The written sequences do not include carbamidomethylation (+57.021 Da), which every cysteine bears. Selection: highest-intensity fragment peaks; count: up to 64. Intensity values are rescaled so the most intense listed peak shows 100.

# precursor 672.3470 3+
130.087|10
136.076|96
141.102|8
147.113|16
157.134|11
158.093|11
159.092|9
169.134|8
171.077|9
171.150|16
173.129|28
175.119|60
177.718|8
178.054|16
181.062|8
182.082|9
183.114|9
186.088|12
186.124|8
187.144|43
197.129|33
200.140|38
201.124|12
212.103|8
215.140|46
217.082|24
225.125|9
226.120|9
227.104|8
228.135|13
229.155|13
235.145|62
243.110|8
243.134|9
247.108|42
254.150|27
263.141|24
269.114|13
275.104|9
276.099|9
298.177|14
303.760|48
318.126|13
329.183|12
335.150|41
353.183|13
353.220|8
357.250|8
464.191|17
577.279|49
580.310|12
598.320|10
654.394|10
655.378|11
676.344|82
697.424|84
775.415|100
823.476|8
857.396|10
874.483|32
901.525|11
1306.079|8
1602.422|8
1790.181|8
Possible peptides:
  ELQNIAASEGQVVVLECR - 99%
Molecular formula: C84H143N25O30S
Monoisotopic mass: 2014.0153 Da
Mass error: +1.9 ppm
Share of listed intensity explained: 35%
Backbone bonds with an ion: 9 of 17
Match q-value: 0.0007
Neutral mass: 2014.019 Da
Residues whose order the peaks leave open: E1-L2, Q3-I5, A6-Q11
Fragment matches:
y1-NH3	158.09
y1	175.12
a2	215.14
b2-H2O	225.13
b2	243.13
y2-NH3	318.13
y2	335.15
b3-H2O	353.18
y3	464.19
y4	577.28
b5-H2O	580.31
b5	598.32
y5	676.34
y6	775.42
y7	874.48

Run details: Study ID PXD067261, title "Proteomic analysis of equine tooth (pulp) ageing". Sample: Equus caballus. The sample: material: dental pulp of cheek tooth; extract: guanidine hydrochloride extract. The proteins underwent trypsin digestion. The instrument was Q Exactive HF.